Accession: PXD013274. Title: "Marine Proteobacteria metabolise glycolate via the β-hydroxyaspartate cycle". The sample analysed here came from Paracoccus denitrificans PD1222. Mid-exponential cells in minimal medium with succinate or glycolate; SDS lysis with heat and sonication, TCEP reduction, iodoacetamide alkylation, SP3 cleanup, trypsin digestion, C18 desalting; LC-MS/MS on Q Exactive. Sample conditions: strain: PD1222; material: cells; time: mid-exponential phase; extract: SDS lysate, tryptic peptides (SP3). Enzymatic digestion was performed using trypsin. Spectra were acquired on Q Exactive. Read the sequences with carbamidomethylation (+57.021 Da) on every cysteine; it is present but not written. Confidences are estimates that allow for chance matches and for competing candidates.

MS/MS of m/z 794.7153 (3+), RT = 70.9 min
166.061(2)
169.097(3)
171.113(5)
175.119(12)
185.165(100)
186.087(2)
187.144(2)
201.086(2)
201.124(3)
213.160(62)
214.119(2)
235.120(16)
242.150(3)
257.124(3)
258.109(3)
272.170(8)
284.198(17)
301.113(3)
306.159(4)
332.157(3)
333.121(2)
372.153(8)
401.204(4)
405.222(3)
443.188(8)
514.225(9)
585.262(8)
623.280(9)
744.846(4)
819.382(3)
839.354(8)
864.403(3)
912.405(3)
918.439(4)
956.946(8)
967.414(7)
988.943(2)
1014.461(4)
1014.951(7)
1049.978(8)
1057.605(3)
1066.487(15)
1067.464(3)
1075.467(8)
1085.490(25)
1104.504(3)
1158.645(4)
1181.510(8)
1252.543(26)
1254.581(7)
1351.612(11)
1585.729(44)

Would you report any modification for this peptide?
No, nothing to report.

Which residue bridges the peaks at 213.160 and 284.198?
The gap comes to 71.038. The residue that fits is alanine (A), residue mass 71.037.

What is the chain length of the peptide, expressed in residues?
22 residues long.

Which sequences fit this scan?
#1 IVAADGQAAPHVADVQSEWMMR: 99%

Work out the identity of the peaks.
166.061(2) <none>
169.097(3) <int(AP)>
171.113(5) <int(VA)>
175.119(12) <y1>
185.165(100) <a2>
186.087(2) <int(GQ)>
187.144(2) <none>
201.086(2) <none>
201.124(3) <none>
213.160(62) <b2>
214.119(2) <none>
235.120(16) <int(PH)>
242.150(3) <int(VAA)>
257.124(3) <int(GQA)>
258.109(3) <int(AAD)>
272.170(8) <none>
284.198(17) <b3>
301.113(3) <int(DGQ)>
306.159(4) <y2>
332.157(3) <none>
333.121(2) <none>
372.153(8) <int(ADGQ)>
401.204(4) <none>
405.222(3) <int(APHV)>
443.188(8) <none>
514.225(9) <none>
585.262(8) <none>
623.280(9) <y4>
744.846(4) <y12(2+)>
819.382(3) <none>
839.354(8) <y6>
864.403(3) <y15(2+)>
912.405(3) <none>
918.439(4) <none>
956.946(8) <y17(2+)>
967.414(7) <y7>
988.943(2) <none>
1014.461(4) <y18(2+)>
1014.951(7) <none>
1049.978(8) <y19(2+)>
1057.605(3) <none>
1066.487(15) <y8>
1067.464(3) <none>
1075.467(8) <none>
1085.490(25) <y20(2+)>
1104.504(3) <b21(2+)>
1158.645(4) <none>
1181.510(8) <y9>
1252.543(26) <y10>
1254.581(7) <none>
1351.612(11) <y11>
1585.729(44) <y13>

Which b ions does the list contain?
b2, b3 and b21.